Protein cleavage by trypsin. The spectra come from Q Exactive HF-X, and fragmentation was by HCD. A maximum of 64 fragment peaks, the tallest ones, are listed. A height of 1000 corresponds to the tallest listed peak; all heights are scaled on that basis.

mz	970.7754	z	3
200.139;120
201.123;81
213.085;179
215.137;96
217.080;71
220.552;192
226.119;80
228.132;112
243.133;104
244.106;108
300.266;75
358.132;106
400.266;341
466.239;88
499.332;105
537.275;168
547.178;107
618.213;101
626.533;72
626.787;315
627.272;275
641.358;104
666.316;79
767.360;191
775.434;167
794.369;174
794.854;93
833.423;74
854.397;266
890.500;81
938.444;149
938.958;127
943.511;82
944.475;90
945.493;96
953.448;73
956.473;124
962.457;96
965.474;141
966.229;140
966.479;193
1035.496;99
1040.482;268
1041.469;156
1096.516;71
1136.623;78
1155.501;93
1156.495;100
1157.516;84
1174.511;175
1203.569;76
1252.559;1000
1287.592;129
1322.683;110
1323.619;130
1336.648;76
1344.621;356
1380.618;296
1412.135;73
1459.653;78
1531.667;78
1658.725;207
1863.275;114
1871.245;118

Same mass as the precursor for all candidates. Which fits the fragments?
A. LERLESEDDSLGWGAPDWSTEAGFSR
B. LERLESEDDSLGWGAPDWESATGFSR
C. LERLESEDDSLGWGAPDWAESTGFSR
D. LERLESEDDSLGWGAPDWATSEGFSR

A. Number of matched b and y ions: 17 for A, 14 for B, 14 for C and 14 for D.

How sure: 0.99
Interpreted peaks: y4 (466.239), y5 +A (537.275), y6 +E (666.316), y7 +T (767.360), y8 +S (854.397), y9 +W (1040.482), y10 +D (1155.501), y11 +P (1252.559), y11++ (626.787), y12 +A (1323.619), y13 +G (1380.618), b2 +LE (243.133), b5 +RLE (641.358), b10 (1174.511), b11 +L (1287.592), b12 +G (1344.621), b14++ +WG (794.369), b10-H2O (1156.495), b10-NH3 (1157.516), a2 (215.137), int. SL (201.123), int. PD (213.085), int. ES (217.080), int. GAP (226.119), int. GW (244.106)